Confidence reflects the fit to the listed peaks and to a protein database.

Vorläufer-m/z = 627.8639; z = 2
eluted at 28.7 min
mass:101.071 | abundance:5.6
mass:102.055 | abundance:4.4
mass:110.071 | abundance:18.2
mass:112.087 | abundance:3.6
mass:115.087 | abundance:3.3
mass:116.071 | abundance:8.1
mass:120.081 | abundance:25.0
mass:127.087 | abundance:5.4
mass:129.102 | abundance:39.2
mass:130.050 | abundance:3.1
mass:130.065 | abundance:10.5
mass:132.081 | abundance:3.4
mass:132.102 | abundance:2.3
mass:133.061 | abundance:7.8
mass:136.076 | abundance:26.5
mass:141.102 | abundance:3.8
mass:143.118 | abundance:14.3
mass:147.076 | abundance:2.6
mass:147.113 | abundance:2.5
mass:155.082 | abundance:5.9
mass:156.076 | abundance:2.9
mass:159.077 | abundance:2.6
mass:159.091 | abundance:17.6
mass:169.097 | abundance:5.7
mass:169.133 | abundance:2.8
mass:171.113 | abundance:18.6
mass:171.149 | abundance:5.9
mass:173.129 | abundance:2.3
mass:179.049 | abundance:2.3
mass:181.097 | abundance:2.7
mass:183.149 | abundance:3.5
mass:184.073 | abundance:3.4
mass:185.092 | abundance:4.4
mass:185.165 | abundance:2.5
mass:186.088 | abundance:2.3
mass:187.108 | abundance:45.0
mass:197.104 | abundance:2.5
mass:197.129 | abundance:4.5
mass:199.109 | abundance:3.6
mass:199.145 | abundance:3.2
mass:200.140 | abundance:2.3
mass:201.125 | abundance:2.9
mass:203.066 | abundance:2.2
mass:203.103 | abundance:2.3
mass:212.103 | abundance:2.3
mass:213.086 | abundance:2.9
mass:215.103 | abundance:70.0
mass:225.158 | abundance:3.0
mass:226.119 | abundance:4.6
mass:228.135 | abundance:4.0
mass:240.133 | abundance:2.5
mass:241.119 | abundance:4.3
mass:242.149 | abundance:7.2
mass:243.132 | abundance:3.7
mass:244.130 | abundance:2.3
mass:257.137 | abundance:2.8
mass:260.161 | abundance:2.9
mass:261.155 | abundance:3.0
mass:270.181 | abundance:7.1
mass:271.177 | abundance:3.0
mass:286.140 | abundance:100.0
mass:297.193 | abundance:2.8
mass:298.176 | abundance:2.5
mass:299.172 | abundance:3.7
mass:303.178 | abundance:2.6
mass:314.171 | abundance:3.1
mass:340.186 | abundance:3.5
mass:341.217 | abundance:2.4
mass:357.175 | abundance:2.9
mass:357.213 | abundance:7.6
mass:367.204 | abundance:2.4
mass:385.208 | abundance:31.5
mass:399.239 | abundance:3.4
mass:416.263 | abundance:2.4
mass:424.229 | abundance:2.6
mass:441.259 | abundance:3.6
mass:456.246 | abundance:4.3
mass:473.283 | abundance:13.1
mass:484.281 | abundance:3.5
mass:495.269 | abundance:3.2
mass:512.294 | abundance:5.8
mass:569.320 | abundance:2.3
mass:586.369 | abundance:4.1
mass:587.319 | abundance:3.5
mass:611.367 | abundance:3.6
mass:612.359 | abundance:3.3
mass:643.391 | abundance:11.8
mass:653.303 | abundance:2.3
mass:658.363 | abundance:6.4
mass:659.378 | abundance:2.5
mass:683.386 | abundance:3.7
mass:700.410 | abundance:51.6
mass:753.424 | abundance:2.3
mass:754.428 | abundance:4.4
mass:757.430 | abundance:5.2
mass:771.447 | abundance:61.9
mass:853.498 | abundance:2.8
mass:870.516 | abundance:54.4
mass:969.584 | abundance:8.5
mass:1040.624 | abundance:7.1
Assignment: DVAVVAGGLGRQL, firm, 99%
Modified residues: none
Molecular formula: C54H95N17O17
Calculated monoisotopic mass: 1253.7092 Da
Error: +3.2 ppm
Taxon: Homo sapiens
Measured neutral mass: 1253.713 Da
Order not shown by the fragments: D1-V2
Annotated peaks: {"imm(Q)": 101.071, "imm(R-NH3)": 112.087, "y1": 132.102, "internal VA-CO": 143.118, "internal VA": 171.113, "internal VV-CO": 171.149, "internal AGG": 186.088, "a2": 187.108, "internal VV": 199.145, "b2": 215.103, "internal VAG": 228.135, "y2-H2O": 242.149, "y2-NH3": 243.132, "y2": 260.161, "internal VAV": 270.181, "b3": 286.140, "internal AGGL": 299.172, "internal AVVA": 341.217, "a4": 357.213, "b4": 385.208, "y3-NH3": 399.239, "y3": 416.263, "y4": 473.283, "b5": 484.281, "y5": 586.369, "y6": 643.391, "y7-NH3": 683.386, "y7": 700.410, "y8-NH3": 754.428, "y8": 771.447, "y9-NH3": 853.498, "y9": 870.516, "y10": 969.584, "y11": 1040.624}

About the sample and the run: The sample originates from Homo sapiens. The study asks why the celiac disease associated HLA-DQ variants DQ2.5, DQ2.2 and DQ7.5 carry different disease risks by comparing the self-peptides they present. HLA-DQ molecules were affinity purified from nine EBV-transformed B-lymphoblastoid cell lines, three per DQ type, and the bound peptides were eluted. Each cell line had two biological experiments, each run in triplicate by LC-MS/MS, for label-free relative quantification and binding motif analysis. Experimental condition: strain: EBV-transformed B-lymphoblastoid cell line; material: cells; medium: RPMI with 10% fetal calf serum; extract: HLA-DQ bound peptides, anti-DQ affinity purification and acid elution; method: nano-LC C18, Q Exactive data-dependent acquisition, positive mode. The data were collected using HCD fragmentation.